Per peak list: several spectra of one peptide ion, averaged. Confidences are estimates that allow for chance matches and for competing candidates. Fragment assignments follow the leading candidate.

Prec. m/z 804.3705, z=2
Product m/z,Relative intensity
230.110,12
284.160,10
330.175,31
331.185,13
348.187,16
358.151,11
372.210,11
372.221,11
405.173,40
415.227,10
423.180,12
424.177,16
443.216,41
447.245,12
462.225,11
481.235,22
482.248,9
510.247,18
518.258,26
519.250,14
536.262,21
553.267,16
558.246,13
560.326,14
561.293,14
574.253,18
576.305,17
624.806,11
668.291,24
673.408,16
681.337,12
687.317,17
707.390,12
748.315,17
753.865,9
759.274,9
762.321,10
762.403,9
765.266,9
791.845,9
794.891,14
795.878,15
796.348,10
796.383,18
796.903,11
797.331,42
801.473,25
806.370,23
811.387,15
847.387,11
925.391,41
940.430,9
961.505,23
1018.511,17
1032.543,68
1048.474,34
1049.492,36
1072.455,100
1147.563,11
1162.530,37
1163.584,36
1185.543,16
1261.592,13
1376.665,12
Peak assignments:
m/z 553.267: y4
m/z 668.291: y5 +D
m/z 797.331: y6 +E
m/z 925.391: y7 +Q
m/z 1072.455: y8 +F
m/z 1185.543: y9 +I
m/z 687.317: y11^2 +ST
m/z 423.180: b4
m/z 536.262: b5 +I
m/z 811.387: b7 +FQ
m/z 940.430: b8 +E
m/z 405.173: b4-H2O
m/z 518.258: b5-H2O
Possible identities: {"SFSTIFQEDSYQR": "99%"}
Formula: C71H102N18O25; Calculated mass: 1606.7264 Da; Matched intensity: 30%; Bond coverage: 7 of 12; Residues the ladder does not order: S1-F2, S3-T4, S10-R13

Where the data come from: The sample analysed here came from Zea mays. Dissociation method: CID.